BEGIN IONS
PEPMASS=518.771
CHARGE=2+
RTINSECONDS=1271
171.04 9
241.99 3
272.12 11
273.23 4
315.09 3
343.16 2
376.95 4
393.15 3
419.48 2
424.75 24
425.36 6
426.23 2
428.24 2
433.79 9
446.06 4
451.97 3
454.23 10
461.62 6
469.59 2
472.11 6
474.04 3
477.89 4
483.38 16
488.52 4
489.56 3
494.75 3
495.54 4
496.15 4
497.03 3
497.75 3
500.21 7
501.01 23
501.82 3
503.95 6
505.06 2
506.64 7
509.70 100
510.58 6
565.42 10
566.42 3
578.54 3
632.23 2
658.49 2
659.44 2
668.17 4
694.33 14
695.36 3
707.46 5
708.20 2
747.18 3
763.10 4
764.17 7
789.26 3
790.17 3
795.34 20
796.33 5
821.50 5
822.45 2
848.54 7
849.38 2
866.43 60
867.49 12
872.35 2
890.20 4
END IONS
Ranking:
1. AVATEDGFVK | 0.99
Calculated monoisotopic mass: 1035.5237 Da
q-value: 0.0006
Source protein: Dihydrolipoyl dehydrogenase (Q04933)
Stretches of unproven order: D6-G7, F8-K10
Explained peaks: y3 = 393.15 | y5 = 565.42 | y6 = 694.33 | y7 = 795.34 | y8 = 866.43 | y8^2+ = 433.79 | y9^2+ = 483.38 | b2 = 171.04 | b4 = 343.16 | y8-H2O^2+ = 424.75 | b5-H2O = 454.23 | b9-H2O = 872.35 | a4 = 315.09 | precursor-H2O^2+ = 509.70 | y5 isotope = 566.42 | y6 isotope = 695.36 | y7 isotope = 796.33 | y8 isotope = 867.49

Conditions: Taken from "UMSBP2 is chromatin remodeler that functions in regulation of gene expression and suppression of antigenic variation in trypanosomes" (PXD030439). Taxon: Trypanosoma brucei. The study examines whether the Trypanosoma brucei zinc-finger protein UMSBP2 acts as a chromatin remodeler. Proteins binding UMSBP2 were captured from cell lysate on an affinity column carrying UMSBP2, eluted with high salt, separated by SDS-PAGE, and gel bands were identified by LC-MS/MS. Sample conditions: material: cell lysate; treatment: affinity pull-down with TbUMSBP2 bait; extract: high-salt eluate, SDS-PAGE gel band, tryptic digest. Proteins were proteolysed with trypsin. Instrument: LTQ Orbitrap; fragmentation: CID. Fragment m/z values are accurate only to about 0.5.